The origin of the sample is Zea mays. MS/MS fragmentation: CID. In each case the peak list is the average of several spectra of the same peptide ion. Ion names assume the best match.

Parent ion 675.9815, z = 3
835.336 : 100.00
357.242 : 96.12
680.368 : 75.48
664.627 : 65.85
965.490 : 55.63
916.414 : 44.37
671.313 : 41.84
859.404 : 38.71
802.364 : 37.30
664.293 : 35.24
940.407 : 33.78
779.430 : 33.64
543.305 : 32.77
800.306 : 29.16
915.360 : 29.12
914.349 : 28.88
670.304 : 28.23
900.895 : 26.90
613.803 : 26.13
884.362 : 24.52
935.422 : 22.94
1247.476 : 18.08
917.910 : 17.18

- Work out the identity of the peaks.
  y3 (357.242) | y5 (543.305) | y6 (680.368) | y7 (779.430) | y9 (965.490) | y12++ (613.803) | y13++ (671.313) | y15++ (802.364) | y17++ (916.414) | b7 (800.306) | b9 (914.349) | b12 (1247.476) | b16++ (835.336) | b18++ (940.407) | p-NH3+++ (670.304) | b9 13C (915.360)

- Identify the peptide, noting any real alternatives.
  GHN[Deamidated]IFDDGGFGEVHADPIK
Certainty: 99%
Lower-ranked matches: n/a